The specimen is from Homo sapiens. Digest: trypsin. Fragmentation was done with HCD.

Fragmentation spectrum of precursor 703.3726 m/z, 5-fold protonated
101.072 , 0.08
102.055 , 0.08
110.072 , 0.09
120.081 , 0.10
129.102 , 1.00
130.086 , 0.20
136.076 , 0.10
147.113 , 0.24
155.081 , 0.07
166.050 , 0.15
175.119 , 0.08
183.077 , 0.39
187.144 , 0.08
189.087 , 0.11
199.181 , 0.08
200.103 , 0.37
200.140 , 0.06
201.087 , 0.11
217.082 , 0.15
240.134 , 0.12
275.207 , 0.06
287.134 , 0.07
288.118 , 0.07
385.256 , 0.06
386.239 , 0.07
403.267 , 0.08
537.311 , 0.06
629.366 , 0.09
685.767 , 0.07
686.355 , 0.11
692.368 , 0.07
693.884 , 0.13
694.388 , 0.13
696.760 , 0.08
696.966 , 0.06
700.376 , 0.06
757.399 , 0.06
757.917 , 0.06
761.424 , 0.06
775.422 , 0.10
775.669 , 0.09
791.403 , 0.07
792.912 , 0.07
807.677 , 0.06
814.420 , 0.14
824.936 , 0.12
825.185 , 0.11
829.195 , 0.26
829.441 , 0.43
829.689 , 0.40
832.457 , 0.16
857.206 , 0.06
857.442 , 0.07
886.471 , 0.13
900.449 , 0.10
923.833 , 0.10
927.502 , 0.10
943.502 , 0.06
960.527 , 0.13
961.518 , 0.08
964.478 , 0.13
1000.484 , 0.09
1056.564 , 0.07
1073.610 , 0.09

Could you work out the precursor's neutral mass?
Multiplying (m/z − 1.00728) by 5 gives a neutral mass of 3511.827 Da.

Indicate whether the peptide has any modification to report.
No reportable modification.

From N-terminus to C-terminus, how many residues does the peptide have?
Peptide length = 31 residues.

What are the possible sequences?
- AQSEAEKLAKERQEAEEAKEALLQASRDQKK [0.99]

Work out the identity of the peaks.
| m/z | ion |
|---|---|
| 147.113 | y(1) |
| 275.207 | y(2) |
| 403.267 | y(3) |
| 761.424 | y(6) |
| 832.457 | y(7) |
| 960.527 | y(8) |
| 1073.610 | y(9) |
| 537.311 | y(9)^2 |
| 629.366 | y(11)^2 |
| 693.884 | y(12)^2 |
| 923.833 | y(24)^3 |
| 200.103 | b(2) |
| 287.134 | b(3) |
| 857.442 | b(8) |
| 1056.564 | b(10) |
| 964.478 | b(17)^2 |
| 129.102 | y(1)-18 |
| 130.086 | y(1)-17 |
| 385.256 | y(3)-18 |
| 386.239 | y(3)-17 |
| 943.502 | y(8)-17 |
| 183.077 | b(2)-17 |
| 791.403 | b(14)-17^2 |
| 829.441 | a(8) |
| 288.118 | int. SEA |
| 101.072 | immonium Q |
| 102.055 | immonium E |
| 694.388 | y(12)^2 iso1 |